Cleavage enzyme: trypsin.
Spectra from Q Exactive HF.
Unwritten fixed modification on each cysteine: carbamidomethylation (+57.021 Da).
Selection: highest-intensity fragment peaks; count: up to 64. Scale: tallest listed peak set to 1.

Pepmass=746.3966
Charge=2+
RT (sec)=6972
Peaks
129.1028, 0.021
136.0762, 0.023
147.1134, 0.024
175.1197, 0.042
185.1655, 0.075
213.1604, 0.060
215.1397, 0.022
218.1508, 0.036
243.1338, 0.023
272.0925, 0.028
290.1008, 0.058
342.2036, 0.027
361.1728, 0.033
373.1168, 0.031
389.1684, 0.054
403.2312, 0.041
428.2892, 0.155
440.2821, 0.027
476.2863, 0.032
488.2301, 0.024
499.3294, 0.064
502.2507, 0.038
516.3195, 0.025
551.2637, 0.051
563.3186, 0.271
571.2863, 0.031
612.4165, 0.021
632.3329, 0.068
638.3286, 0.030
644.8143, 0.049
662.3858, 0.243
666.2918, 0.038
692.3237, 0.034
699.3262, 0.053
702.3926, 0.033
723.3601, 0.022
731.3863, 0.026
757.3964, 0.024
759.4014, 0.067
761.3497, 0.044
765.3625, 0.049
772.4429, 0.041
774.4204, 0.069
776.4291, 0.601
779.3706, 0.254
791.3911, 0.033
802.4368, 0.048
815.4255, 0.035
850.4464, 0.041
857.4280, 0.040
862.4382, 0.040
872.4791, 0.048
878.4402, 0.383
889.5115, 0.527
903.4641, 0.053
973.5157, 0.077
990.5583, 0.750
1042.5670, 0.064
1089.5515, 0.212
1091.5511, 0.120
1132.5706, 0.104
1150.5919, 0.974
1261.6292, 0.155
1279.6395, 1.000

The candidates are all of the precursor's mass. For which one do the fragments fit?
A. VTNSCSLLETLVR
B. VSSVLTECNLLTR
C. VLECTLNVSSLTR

Selected: C, VLECTLNVSSLTR. Ion types: b and y; matched: 1 for A, 1 for B and 11 for C.

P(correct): 0.99
Ion assignments: y11 at 1279.6395, y10 at 1150.5919, y9 at 990.5583, y7 at 776.4291, y8 at 889.5115, y5 at 563.3186, y6 at 662.3858, y11-18 at 1261.6292, a2 at 185.1655, y7-17 at 759.4014, b2 at 213.1604, y8-17 at 872.4791, y1 at 175.1197, y4 at 476.2863, b3 at 342.2036, internal LE at 243.1338, internal TL at 215.1397